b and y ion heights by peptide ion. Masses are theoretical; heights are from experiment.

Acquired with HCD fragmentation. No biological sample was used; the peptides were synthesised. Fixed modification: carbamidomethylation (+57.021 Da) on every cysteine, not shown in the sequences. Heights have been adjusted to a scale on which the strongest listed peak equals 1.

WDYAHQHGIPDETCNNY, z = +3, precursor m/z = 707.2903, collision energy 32
182.081|0.52 = y1
296.124|0.19 = y2
302.114|0.30 = b2
410.167|0.03 = y3
465.177|0.10 = b3
469.699|0.06 = b7 2+
498.210|0.54 = b8 2+
536.214|0.02 = b4
554.752|0.39 = b9 2+
660.270|0.02 = y11 2+
660.791|0.33 = b11 2+
671.245|0.03 = y5
673.273|0.15 = b5
725.313|0.38 = b12 2+
775.837|0.16 = b13 2+
801.331|0.23 = b6
855.852|0.04 = b14 2+
912.873|0.06 = b15 2+
938.390|0.15 = b7
969.895|0.03 = b16 2+
995.412|0.30 = b8
1012.368|0.02 = y8
1108.496|1.00 = b9
1320.576|0.05 = b11
1449.618|0.05 = b12

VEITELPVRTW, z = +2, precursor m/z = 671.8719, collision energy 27
205.097|0.02 = y1
229.118|0.49 = b2
306.145|0.03 = y2
329.687|0.01 = y5 2+
342.202|0.11 = b3
386.229|0.01 = y6 2+
443.250|0.08 = b4
462.246|0.05 = y3
501.274|0.01 = y8 2+
557.816|0.03 = y9 2+
561.314|0.02 = y4
572.293|0.14 = b5
622.338|0.01 = y10 2+
658.367|1.00 = y5
685.377|0.06 = b6
771.451|0.37 = y6
881.498|0.01 = b8
900.494|0.27 = y7
1001.541|0.55 = y8
1037.599|0.03 = b9
1114.625|0.27 = y9
1138.647|0.02 = b10
1243.668|0.03 = y10

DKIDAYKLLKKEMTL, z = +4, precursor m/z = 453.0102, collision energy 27
132.102|1.00 = y1
233.150|0.13 = y2
244.129|0.12 = b2
357.213|0.10 = b3
422.921|0.04 = y10 3+
439.603|0.04 = b11 3+
446.600|0.27 = y11 3+
472.240|0.18 = b4
474.263|0.05 = b8 2+
482.617|0.05 = b12 3+
484.943|0.04 = y12 3+
488.299|0.11 = y8 2+
522.637|0.23 = y13 3+
526.297|0.23 = b13 3+
543.277|0.08 = b5
552.346|0.17 = y9 2+
559.980|0.99 = b14 3+
565.336|0.15 = y14 3+
594.853|0.05 = b10 2+
669.397|0.08 = y11 2+
706.341|0.07 = b6
726.910|0.15 = y12 2+

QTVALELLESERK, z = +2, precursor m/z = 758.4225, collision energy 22
147.113|0.60 = y1
230.114|0.36 = b2
303.214|0.31 = y2
519.289|0.61 = y4
594.335|0.36 = y10 2+
643.869|0.47 = y11 2+
648.331|0.81 = y5
694.393|0.40 = y12 2+
761.415|0.88 = y6
874.499|0.67 = y7
1003.542|1.00 = y8
1116.626|0.56 = y9
1187.663|0.75 = y10
1286.731|0.73 = y11

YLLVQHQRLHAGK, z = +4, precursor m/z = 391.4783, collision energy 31
147.113|0.18 = y1
204.134|0.24 = y2
275.171|0.34 = y3
277.155|0.14 = b2
316.182|0.03 = y8 3+
341.211|0.07 = y6 2+
358.869|0.02 = y9 3+
377.716|0.05 = b6 2+
390.239|0.03 = b3
391.892|0.18 = y10 3+
405.241|0.13 = y7 2+
412.230|0.10 = y4
429.586|0.23 = y11 3+
430.247|0.05 = b10 3+
467.281|0.04 = y12 3+
473.770|0.70 = y8 2+
519.796|0.09 = b8 2+
525.314|0.05 = y5
537.799|0.63 = y9 2+
587.334|1.00 = y10 2+
643.876|0.29 = y11 2+
644.867|0.08 = b10 2+
680.386|0.01 = b11 2+
681.415|0.09 = y6
809.474|0.16 = y7
946.533|0.14 = y8

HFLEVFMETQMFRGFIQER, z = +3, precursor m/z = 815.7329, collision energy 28
175.119|0.11 = y1
285.135|0.47 = b2
387.203|0.04 = b6 2+
398.219|0.10 = b3
527.261|0.10 = b4
626.330|0.03 = b5
706.859|0.09 = y11 2+
773.398|0.16 = b6
836.900|0.03 = y13 2+
910.435|0.28 = y14 2+
959.969|0.17 = y15 2+
1024.490|0.36 = y16 2+
1081.032|1.00 = y17 2+
1154.566|0.43 = y18 2+